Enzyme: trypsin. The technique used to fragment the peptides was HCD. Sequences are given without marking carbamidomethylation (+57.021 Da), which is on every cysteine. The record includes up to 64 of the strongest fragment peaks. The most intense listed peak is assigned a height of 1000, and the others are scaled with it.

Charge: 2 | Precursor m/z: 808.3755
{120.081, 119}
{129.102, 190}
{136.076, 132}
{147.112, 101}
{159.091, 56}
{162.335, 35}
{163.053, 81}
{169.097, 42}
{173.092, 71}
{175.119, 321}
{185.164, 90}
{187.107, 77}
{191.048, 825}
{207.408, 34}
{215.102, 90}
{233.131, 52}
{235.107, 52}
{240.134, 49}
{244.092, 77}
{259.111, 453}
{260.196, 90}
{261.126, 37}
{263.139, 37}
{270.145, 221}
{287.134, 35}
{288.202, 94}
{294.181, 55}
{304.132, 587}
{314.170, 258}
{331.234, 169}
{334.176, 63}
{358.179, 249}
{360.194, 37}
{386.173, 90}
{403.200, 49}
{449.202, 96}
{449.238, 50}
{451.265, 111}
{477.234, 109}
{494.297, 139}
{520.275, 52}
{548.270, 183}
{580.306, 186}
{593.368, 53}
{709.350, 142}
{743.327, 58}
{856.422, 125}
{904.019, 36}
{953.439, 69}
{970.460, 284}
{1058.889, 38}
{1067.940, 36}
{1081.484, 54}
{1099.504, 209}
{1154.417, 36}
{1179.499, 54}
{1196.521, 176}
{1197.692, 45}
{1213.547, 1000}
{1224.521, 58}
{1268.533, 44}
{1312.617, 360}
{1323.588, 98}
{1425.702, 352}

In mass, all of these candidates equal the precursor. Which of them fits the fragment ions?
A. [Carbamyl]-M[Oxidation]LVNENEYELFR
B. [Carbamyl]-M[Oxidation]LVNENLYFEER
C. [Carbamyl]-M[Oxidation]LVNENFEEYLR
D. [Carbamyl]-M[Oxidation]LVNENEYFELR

Candidate C.

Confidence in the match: very high
What each peak is:
F immonium	120.081
Y immonium	136.076
a1+	163.053
y1+	175.119
b1+	191.048
b2-CH4SO+	240.134
int(NE)	244.092
y2+	288.202
b2+	304.132
b3+	403.200
y3+	451.265
y4+	580.306
y5+	709.350
y6+	856.422
y7-NH3+	953.439
y7+	970.460
y8-H2O+	1081.484
y8+	1099.504
y9-NH3+	1196.521
y9+	1213.547
y10+	1312.617
y11+	1425.702